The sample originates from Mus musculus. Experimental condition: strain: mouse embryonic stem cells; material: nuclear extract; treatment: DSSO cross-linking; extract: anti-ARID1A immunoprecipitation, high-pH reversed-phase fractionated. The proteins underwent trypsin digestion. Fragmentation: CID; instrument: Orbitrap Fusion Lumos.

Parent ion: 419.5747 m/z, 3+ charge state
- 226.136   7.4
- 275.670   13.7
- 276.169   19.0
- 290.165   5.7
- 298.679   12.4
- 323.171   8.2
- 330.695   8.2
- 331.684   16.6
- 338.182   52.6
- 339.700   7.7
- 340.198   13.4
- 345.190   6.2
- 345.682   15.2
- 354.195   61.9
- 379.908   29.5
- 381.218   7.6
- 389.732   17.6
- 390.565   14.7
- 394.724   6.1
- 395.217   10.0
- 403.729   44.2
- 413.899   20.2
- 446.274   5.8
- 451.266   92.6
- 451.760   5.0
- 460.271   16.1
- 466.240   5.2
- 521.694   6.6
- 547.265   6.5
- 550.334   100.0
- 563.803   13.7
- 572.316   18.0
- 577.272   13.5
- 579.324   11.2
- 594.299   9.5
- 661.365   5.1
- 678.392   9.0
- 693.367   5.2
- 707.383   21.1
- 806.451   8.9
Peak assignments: y3++ at 226.136 | y4++ at 275.670 | b5++ at 290.165 | b3 at 338.182 | y5++ at 339.700 | b6-H2O++ at 345.190 | b6-NH3++ at 345.682 | b6++ at 354.195 | b7-H2O++ at 394.724 | b7-NH3++ at 395.217 | b7++ at 403.729 | prec-NH3+++ at 413.899 | y3 at 451.266 | b8-NH3++ at 451.760 | b8++ at 460.271 | b4 at 466.240 | y4 at 550.334 | y9-NH3++ at 563.803 | y9++ at 572.316 | b5 at 579.324 | y5-NH3 at 661.365 | y5 at 678.392 | b6 at 707.383 | b7 at 806.451
Proposed peptide: LSHQLQVLYR
Chance of being right: 0.90
Modifications: none; Molecular formula: C57H93N17O15; Calculated monoisotopic mass: 1255.7037 Da; Bonds covered: 7 of 9; Measured neutral mass: 1255.702 Da; Residues the ladder does not order: S2-H3, Y9-R10